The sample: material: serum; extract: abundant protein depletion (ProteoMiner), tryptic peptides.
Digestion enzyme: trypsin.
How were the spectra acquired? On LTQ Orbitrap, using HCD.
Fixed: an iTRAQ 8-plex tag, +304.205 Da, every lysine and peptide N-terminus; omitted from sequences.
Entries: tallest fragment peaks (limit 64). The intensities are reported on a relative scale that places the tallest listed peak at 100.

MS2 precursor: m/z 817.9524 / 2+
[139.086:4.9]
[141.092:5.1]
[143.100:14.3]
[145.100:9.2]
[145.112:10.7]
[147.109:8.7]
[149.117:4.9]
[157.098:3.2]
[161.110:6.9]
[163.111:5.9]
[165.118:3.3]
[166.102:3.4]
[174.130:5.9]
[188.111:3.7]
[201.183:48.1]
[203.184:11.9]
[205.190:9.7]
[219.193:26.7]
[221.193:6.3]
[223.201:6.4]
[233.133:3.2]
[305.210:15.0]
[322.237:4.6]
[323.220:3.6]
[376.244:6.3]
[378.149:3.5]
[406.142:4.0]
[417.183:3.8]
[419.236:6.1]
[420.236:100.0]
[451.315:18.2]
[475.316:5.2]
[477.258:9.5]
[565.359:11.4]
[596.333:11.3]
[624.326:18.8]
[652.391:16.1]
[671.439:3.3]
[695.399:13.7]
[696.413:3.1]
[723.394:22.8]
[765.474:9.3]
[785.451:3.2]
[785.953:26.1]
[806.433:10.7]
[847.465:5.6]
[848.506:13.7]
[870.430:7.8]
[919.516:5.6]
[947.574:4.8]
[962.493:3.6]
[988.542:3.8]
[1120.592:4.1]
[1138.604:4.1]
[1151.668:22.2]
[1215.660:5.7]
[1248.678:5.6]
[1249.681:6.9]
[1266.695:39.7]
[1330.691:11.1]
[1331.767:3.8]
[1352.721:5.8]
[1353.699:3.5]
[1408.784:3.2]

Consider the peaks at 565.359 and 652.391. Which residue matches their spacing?
Difference 87.032, in line with serine (S) (residue mass 87.032).

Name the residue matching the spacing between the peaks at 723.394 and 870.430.
The separation is 147.036, consistent with methionine (M) with oxidation at residue mass 147.035.

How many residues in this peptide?
Residue count: 9.

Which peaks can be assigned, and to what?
{"whole tag": 305.210, "b1": 420.236, "y1": 451.315, "b2": 477.258, "y2": 565.359, "a3": 596.333, "b3": 624.326, "y3": 652.391, "a4": 695.399, "b4": 723.394, "y4": 765.474, "precursor-CH4SO++": 785.953, "b5-CH4SO": 806.433, "y5-CH4SO": 848.506, "b5": 870.430, "b6-CH4SO": 919.516, "y6-CH4SO": 947.574, "b8-CH4SO": 1120.592, "y8-CH4SO": 1151.668, "y8": 1215.660}

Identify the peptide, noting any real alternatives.
N[+0.9840]GFVM[+15.9949]LSNK 0.99